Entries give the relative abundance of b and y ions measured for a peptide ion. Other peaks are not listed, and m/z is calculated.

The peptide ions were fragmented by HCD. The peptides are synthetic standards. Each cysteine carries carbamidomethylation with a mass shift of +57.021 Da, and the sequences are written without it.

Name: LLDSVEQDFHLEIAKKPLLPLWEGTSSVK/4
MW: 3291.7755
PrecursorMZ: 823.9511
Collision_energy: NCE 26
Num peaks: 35
147.113 4 y(1)
227.175 58 b(2)
342.202 22 b(3)
429.234 9 b(4)
447.222 4 y(8) 2+
528.303 5 b(5)
552.290 22 y(10) 2+
578.314 13 y(6)
608.832 4 y(11) 2+
707.357 11 y(7)
713.901 9 y(13) 2+
777.948 5 y(14) 2+
798.458 7 y(21) 3+
805.907 2 b(14) 2+
836.800 5 y(22) 3+
879.486 13 y(23) 3+
893.436 18 y(8)
900.431 4 b(8)
922.501 44 y(24) 3+
955.523 15 y(25) 3+
982.528 22 b(17) 2+
984.534 29 y(26) 3+
998.578 4 y(18) 2+
1006.520 5 y(9)
1022.876 100 y(27) 3+
1039.070 4 b(18) 2+
1060.571 15 y(28) 3+
1095.612 7 b(19) 2+
1103.573 38 y(10)
1123.649 4 y(20) 2+
1197.183 2 y(21) 2+
1216.657 4 y(11)
1254.697 4 y(22) 2+
1383.247 2 y(24) 2+
1426.794 20 y(13)

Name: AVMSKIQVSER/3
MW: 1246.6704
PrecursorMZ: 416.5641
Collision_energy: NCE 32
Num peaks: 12
171.113 26 b(2)
175.119 21 y(1)
304.162 2 y(2)
391.194 22 y(3)
430.253 27 y(7) 2+
473.769 29 y(8) 2+
490.262 31 y(4)
539.290 31 y(9) 2+
618.321 97 y(5)
731.405 100 y(6)
859.500 17 y(7)
946.532 21 y(8)

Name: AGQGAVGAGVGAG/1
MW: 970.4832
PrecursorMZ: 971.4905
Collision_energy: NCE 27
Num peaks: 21
129.066 2 b(2)
204.098 4 y(3)
257.124 20 b(3)
303.166 7 y(4)
314.146 16 b(4)
360.188 12 y(5)
385.183 43 b(5)
431.225 13 y(6)
484.251 72 b(6)
488.246 100 y(7)
541.273 38 b(7)
587.315 53 y(8)
612.310 63 b(8)
658.352 7 y(9)
669.331 58 b(9)
715.373 12 y(10)
768.400 91 b(10)
825.421 25 b(11)
843.432 5 y(11)
896.458 35 b(12)
900.453 1 y(12)

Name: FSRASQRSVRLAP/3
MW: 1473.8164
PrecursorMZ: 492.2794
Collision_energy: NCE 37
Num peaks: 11
116.071 100 y(1)
187.108 22 y(2)
391.209 11 b(3)
417.222 22 b(7) 2+
456.293 6 y(4)
507.296 11 y(9) 2+
510.273 6 b(9) 2+
542.815 39 y(10) 2+
549.278 6 b(5)
555.361 6 y(5)
642.393 28 y(6)